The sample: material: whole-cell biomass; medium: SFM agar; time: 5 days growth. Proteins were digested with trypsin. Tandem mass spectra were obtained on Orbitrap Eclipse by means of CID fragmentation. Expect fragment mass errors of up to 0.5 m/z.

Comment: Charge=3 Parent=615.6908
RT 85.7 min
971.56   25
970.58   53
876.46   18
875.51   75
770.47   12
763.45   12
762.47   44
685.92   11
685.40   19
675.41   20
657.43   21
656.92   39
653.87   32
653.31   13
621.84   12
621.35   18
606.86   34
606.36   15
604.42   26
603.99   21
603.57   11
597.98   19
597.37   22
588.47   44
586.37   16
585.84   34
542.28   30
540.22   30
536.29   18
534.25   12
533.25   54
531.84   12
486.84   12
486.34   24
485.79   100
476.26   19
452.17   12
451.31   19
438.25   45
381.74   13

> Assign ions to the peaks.
476.26 y_4, 485.79 y_10++, 533.25 y_5, 534.25 y_5 isotope, 536.29 b_7++, 542.28 y_11++, 585.84 b_8++, 604.42 y_6, 606.36 a_3 or y_12++, 621.35 b_9++, 656.92 b_10++, 675.41 y_7, 685.40 b_11++, 762.47 b_4, 763.45 b_4 isotope, 770.47 b_13++, 875.51 b_5, 876.46 b_5 isotope, 970.58 y_10, 971.56 y_10 isotope

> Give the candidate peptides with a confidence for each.
(tmtpro)-ETVQIPVVAAGGLMR (99%)

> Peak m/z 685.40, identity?
It is b_11++ at m/z 685.40: the first 11 residues (ETVQIPVVAAG), charge 2+.

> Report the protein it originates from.
Probable nitronate monooxygenase (KY5_2668c, A0A291Q843), residues 188 to 202.

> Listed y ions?
y4, y5, y6, y7, y10 and y11.